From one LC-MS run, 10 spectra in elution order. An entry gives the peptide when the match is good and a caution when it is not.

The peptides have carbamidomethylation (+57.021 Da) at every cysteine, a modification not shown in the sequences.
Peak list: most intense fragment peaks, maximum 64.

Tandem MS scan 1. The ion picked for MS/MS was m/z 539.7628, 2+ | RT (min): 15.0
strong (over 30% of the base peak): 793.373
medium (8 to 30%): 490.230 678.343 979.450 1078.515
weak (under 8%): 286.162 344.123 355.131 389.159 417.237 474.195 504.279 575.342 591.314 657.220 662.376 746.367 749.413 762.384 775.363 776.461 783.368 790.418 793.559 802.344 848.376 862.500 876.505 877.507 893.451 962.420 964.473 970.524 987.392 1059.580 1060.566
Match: unassigned

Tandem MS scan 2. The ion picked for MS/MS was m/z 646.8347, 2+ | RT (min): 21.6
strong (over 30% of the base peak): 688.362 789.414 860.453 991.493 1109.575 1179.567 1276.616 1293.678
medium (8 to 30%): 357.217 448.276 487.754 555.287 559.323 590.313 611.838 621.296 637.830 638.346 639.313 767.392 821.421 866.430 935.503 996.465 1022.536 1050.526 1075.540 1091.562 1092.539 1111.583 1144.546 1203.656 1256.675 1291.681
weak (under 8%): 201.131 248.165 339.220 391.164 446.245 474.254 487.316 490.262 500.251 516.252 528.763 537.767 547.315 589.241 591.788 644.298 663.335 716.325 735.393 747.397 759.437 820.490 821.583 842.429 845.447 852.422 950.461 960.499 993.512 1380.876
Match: LSTMATEIEAAR
Estimated confidence: almost certain
Next best: none
Modified residues: none; Order not fixed by the main ion series: I8-R12
Fragment ions: 391.16: STMA internal; 537.77: y10-H2O²⁺; 559.32: y5; 637.83: parent-H2O²⁺; 688.36: y6; 716.33: b7-H2O; 789.41: y7; 860.45: y8; 991.49: y9; 1092.54: y10; 1179.57: y11

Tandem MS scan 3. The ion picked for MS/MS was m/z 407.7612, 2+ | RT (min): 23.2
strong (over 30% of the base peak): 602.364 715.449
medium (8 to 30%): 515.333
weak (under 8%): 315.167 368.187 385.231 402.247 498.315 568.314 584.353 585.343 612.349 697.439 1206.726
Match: VLSINLR
Estimated confidence: highly likely
Next best: none
Modified residues: none; Order not fixed by the main ion series: N5-R7
Fragment ions: 315.17: SIN internal; 402.25: y3; 515.33: y4; 584.35: y5-H2O; 585.34: y5-NH3; 602.36: y5; 697.44: y6-H2O; 715.45: y6

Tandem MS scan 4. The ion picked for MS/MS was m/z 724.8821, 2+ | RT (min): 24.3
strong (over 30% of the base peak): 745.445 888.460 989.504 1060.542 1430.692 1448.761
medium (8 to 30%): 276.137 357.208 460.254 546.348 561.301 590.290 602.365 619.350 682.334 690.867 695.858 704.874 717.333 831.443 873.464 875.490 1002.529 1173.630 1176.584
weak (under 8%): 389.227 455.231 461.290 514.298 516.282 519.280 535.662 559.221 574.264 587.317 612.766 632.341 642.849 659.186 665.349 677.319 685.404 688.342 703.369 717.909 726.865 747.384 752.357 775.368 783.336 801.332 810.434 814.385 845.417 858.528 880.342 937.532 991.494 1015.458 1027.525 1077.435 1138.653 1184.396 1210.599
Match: no peptide assigned

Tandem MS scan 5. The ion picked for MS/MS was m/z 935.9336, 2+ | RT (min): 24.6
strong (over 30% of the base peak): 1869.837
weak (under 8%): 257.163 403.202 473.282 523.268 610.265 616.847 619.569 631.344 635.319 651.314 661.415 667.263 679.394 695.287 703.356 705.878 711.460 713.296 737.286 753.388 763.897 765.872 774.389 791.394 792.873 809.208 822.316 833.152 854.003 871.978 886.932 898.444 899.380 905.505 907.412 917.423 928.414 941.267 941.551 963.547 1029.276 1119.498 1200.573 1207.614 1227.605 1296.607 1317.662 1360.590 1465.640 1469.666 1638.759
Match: TMGLGDCSIPSTGTSMQK
Estimated confidence: highly likely
Next best: none
Modified residues: only the fixed ones; Order not fixed by the main ion series: T1-M2, G3-L4, G5-D6, C7-S8, I9-S11, G13-S15, M16-K18
Fragment ions: 257.16: y2-H2O; 403.20: b4; 651.31: y6; 822.32: b8; 1119.50: b11; 1296.61: y12; 1360.59: b14-H2O; 1465.64: b15; 1638.76: y16

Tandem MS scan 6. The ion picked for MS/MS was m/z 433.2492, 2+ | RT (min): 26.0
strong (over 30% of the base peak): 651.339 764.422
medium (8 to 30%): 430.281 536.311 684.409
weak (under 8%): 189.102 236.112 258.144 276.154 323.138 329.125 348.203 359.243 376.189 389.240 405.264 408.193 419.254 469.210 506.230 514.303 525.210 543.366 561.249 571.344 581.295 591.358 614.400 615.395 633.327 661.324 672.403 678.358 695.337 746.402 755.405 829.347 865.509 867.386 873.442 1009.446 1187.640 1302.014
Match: unassigned

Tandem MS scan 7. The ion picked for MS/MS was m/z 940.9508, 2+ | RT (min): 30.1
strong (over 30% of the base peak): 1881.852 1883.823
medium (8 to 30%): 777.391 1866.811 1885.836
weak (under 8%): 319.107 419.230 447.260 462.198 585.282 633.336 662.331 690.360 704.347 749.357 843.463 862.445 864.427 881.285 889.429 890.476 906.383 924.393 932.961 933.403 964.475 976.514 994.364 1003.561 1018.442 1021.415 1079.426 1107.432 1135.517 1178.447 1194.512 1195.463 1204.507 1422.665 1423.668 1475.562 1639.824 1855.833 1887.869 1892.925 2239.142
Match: no peptide assigned

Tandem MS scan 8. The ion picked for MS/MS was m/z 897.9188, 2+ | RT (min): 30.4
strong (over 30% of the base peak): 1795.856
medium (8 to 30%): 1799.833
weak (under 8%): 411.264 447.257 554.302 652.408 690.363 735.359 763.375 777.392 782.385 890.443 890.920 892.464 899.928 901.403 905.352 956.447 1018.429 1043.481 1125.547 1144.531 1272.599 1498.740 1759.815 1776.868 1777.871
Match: unidentified

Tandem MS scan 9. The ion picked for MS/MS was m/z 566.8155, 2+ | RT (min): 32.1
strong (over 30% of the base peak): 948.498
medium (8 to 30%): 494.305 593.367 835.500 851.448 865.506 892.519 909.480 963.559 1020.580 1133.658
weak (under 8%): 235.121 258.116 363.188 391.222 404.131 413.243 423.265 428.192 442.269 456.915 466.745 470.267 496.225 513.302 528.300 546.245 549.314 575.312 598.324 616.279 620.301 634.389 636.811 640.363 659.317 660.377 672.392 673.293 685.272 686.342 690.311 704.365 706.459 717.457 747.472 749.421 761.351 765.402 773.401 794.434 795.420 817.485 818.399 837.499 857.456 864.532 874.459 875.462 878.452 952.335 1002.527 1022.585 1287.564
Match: ALPGCLFNIK
Estimated confidence: more likely than not
Next best: none
Fragment ions: 634.39: y5; 794.43: y6; 851.45: y7; 948.50: y8

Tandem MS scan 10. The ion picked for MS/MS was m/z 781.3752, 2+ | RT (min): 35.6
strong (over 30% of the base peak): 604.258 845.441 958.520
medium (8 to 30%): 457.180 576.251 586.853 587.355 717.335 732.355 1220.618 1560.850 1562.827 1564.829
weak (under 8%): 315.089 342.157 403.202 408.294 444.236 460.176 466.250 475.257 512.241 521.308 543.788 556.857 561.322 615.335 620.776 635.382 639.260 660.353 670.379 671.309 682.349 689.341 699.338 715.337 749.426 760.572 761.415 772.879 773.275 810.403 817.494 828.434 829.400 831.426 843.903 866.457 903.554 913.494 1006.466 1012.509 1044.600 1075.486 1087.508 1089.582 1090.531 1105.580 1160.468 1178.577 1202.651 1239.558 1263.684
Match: no reliable match

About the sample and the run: Derived from Phytophthora nicotianae. The protein sample was treated with trypsin for digestion. Instrument for these spectra: timsTOF Pro.